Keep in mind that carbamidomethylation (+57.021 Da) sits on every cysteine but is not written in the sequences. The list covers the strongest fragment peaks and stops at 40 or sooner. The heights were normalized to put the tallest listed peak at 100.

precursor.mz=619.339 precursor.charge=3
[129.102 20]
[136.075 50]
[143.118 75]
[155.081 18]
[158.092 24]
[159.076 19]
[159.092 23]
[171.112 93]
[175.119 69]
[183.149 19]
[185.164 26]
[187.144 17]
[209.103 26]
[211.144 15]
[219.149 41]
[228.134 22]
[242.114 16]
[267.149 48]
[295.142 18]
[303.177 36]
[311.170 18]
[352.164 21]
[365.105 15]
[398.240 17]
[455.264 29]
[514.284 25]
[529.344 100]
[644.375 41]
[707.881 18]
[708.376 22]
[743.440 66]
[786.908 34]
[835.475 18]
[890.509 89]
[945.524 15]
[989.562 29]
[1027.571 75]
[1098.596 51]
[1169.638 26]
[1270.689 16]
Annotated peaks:
175.119	y1 +R
303.177	y3 +GA
529.344	y5 +LL
644.375	y6 +D
743.440	y7 +V
890.509	y8 +F
1027.571	y9 +H
514.284	y9^2
1098.596	y10 +A
1169.638	y11 +A
1270.689	y12 +T
707.881	y14^2 +GS
786.908	y16^2 +GT
171.112	b2 +LG
158.092	y1-17
143.118	a2
159.076	GT internal
209.103	AH internal
228.134	GLG internal
Putative peptide: LGLGTGSTAAHFVDLLGAR
Confidence: 99%
Modified residues: none | Molecular formula: C82H134N24O25 | Theoretical neutral mass: 1854.9952 Da | Matched intensity: 65% | Measured neutral mass: 1854.995 Da | Order taken from the database: L1-G2, G4-T5, G6-S7, G17-A18

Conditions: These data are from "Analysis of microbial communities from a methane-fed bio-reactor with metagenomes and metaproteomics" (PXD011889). Sample details: organism: bioreactor microbial community (Methylocystis, Pseudoxanthomonas, Meiothermus); treatment: methane with selenate as electron acceptor. Protease: trypsin. Fragment spectra were generated by HCD and measured on Q Exactive Plus.